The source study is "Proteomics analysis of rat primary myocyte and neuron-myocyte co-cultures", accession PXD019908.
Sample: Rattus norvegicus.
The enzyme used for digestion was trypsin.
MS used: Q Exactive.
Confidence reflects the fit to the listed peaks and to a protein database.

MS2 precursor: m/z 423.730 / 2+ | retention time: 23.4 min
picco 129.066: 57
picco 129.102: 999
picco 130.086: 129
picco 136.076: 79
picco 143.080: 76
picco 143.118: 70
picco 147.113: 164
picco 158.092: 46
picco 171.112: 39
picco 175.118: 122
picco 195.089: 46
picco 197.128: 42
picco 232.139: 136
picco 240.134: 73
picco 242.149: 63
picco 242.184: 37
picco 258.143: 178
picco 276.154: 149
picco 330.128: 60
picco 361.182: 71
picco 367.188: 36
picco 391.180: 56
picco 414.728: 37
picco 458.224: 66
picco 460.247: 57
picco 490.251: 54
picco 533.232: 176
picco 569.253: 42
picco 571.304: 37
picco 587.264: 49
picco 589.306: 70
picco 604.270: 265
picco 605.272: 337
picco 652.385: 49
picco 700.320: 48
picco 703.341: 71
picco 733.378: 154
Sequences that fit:
* IKDVDEK (very high)
Chemical formula: C36H63N9O14
Calculated monoisotopic mass: 845.4494 Da
Explained intensity: 60%
Bonds covered: 6 of 6
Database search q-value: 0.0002
Source protein: Serine protease HTRA1 (Htra1, Q9QZK5)
Position in protein: 242-248
Protein's organism: Rattus norvegicus
Precursor neutral mass: 845.445 Da
Ion assignments:
129.10: y(1)-H2O
130.09: y(1)-NH3
147.11: y(1)
242.18: b(2)
258.14: y(2)-H2O
276.15: y(2)
330.13: int DVD
367.19: y(6)^2+
391.18: y(3)
414.73: parent-H2O^2+
458.22: int KDVD
490.25: y(4)
571.30: b(5)
587.26: y(5)-H2O
605.27: y(5)
733.38: y(6)